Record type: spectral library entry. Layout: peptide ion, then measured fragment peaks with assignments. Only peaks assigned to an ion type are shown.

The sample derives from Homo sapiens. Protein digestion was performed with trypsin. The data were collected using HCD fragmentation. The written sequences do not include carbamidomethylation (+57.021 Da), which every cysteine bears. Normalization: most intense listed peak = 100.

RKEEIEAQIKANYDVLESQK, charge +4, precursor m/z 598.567
604.328; 100% [y5] / 844.930; 94% [b14^2+] / 491.244; 67% [y4] / 703.397; 46% [y6] / 362.202; 44% [y3] /
563.622; 44% [b14^3+] / 894.465; 39% [b15^2+] / 129.102; 33% [y1-18] / 818.420; 31% [y7] / 543.288; 30% [b4] /
803.922; 25% [y14^2+] / 136.075; 25% [immonium Y] / 705.885; 19% [b12^2+] / 473.235; 19% [y4-18] / 785.416; 18% [b6] /
1097.592; 17% [b9] / 1166.566; 17% [y10] / 836.413; 16% [b14-17^2+] / 984.502; 16% [b8] / 759.892; 15% [y13-17^2+] /
868.447; 14% [y15^2+] / 656.370; 14% [b5] / 647.831; 14% [y11^2+] / 328.689; 13% [b5^2+] / 648.865; 13% [b11^2+] /
549.300; 13% [b9^2+] / 492.756; 12% [b8^2+] / 258.145; 12% [y2-17] / 525.280; 12% [b13^3+] / 243.133; 12% [internal EI] /
147.112; 11% [y1] / 697.374; 11% [b12-17^2+] / 594.313; 11% [parent-17^4+] / 768.402; 11% [y13^2+] / 428.729; 11% [b7^2+] /
302.667; 10% [y5^2+] / 1095.534; 10% [y9] / 215.138; 10% [internal EI-28] / 759.402; 9% [y13-18^2+] / 856.454; 9% [b7] /
393.213; 9% [b6^2+] / 396.234; 8% [b3-18]
Chance of being right: 0.99

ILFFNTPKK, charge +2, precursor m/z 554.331
881.484; 100% [y7] / 199.180; 76% [a2] / 227.175; 35% [b2] / 734.418; 32% [y6] / 372.259; 26% [y3] /
120.081; 23% [immonium F] / 994.571; 21% [y8] / 129.102; 19% [y1-18] / 226.154; 18% [internal PK] / 587.351; 12% [y5] /
441.245; 9% [y7^2+] / 147.112; 8% [y1] / 497.786; 7% [y8^2+] / 473.307; 7% [y4] / 233.164; 6% [internal LF-28] /
267.149; 6% [internal FF-28] / 130.086; 5% [y1-17] / 863.474; 5% [y7-18] / 261.161; 3% [internal LF] / 570.330; 2% [y5-17] /
275.207; 2% [y2] / 409.184; 2% [internal FFN] / 569.337; 2% [y5-18] / 944.518; 2% [b8-17] / 510.235; 2% [internal FFNT] /
295.141; 2% [internal FF] / 354.250; 1% [y3-18] / 374.239; 1% [b3] / 716.412; 1% [y6-18]
Chance of being right: 0.99

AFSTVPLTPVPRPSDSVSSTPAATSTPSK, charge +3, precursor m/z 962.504
1190.622; 100% [y24^2+] / 488.251; 15% [b5-18] / 389.182; 14% [b4-18] / 1035.030; 14% [y21^2+] / 859.453; 7% [y9] /
506.261; 6% [b5] / 219.113; 5% [b2] / 331.198; 5% [y3] / 1085.554; 5% [y22^2+] / 478.266; 5% [a5] /
120.081; 4% [immonium F] / 1240.157; 3% [y25^2+] / 1181.618; 3% [y24-18^2+] / 191.118; 3% [a2] / 407.193; 3% [b4] /
936.970; 3% [y19^2+] / 341.182; 3% [internal TPAA] / 1334.701; 3% [y27^2+ iso1] / 270.145; 3% [internal TPA] / 1320.664; 2% [y14] /
312.192; 2% [internal PLT] / 1134.565; 2% [y12] / 306.145; 2% [b3] / 1142.095; 2% [y23^2+] / 1334.193; 2% [y27^2+] /
430.230; 2% [y9^2+] / 211.144; 2% [internal PL] / 288.134; 1% [b3-18] / 519.277; 1% [y5] / 799.437; 1% [b8-18] /
620.325; 1% [y6] / 183.150; 1% [internal PL-28]
Chance of being right: 0.99